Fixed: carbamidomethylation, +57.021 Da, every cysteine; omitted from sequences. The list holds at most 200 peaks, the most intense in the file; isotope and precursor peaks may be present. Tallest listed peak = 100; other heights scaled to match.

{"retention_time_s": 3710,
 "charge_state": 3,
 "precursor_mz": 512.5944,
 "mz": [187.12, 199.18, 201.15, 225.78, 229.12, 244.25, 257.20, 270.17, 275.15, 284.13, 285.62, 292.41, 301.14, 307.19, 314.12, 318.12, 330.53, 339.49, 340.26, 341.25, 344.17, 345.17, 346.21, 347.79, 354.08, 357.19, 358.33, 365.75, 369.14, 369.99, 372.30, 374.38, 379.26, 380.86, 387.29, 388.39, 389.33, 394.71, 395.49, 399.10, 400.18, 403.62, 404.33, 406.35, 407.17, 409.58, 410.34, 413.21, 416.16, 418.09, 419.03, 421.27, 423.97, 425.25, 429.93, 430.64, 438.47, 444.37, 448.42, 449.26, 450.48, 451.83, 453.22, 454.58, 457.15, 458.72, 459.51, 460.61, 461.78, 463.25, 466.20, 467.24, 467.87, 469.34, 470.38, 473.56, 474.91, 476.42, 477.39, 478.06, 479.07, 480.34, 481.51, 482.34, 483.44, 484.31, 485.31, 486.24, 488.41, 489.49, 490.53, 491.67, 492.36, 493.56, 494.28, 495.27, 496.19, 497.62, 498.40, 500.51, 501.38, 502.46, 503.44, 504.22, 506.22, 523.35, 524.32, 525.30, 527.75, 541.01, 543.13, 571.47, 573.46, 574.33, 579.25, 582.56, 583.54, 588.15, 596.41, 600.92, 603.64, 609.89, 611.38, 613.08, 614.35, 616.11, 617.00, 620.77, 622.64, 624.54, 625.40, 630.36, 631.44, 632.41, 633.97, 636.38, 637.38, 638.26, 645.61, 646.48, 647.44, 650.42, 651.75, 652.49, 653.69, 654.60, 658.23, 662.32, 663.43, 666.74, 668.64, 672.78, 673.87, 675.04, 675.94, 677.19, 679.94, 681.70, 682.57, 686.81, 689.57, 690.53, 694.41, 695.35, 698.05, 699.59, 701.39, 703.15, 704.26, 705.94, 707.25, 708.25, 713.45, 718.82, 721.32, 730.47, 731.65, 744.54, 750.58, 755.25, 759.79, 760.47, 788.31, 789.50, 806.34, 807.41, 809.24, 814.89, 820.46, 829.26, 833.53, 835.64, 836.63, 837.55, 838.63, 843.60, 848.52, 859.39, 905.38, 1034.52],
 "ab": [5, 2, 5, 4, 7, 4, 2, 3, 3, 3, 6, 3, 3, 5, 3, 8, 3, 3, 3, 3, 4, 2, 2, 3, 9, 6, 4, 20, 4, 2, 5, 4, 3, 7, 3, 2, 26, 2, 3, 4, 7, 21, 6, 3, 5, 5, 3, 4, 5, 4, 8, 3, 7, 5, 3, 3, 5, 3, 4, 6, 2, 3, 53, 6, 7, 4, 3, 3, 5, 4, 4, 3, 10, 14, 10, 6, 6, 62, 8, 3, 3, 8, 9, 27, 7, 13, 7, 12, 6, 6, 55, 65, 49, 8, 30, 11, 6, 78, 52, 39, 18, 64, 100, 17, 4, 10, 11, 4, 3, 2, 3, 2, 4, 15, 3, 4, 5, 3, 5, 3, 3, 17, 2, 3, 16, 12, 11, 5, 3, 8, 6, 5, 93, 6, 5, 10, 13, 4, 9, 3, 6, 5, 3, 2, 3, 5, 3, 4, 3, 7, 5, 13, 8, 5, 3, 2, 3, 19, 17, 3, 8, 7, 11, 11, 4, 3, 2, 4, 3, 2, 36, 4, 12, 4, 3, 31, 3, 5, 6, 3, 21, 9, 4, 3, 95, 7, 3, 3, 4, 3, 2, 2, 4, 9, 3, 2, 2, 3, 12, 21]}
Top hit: YQDGDQVVEIAK[Carbamyl]K
Match probability: 0.85
Other candidates: anything else (prob. 0.15)
Modified residues: carbamylation on K12 | Chemical formula: C66H106N18O24 | Mass error: -0.9 ppm | Explained intensity: 27% | Backbone bonds with an ion: 8 of 12 | Source protein: Uncharacterized protein YqjE (yqjE, P54542) | Protein positions: 291-303 | Taxon: Bacillus subtilis
Explained peaks: 354.08 b(6)²⁺ | 365.75 y(6)²⁺ | 389.33 y(3) | 403.62 b(7)²⁺ | 407.17 b(3) | 453.22 b(8)²⁺ | 502.46 y(4) | 574.33 b(10)²⁺ | 579.25 b(5) | 609.89 b(11)²⁺ | 631.44 y(5) | 632.41 y(5) M+1 | 707.25 b(6) | 708.25 b(6) M+1 | 713.45 y(6)-NH3 | 730.47 y(6) | 731.65 y(6) M+1 | 806.34 b(7) | 807.41 b(7) M+1 | 905.38 b(8) | 1034.52 b(9)

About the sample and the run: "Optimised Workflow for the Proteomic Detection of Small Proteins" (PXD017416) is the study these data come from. The sample originates from Bacillus subtilis subsp. subtilis str. 168. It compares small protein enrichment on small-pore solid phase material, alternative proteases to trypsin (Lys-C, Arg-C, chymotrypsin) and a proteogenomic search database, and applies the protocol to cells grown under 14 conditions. The sample: strain: 168 trp+; material: cells; extract: Lys-C digest; method: LTQ Orbitrap Elite, CID. Protease used: trypsin. Fragmentation method: CID. Fragment tolerance: 0.5 m/z.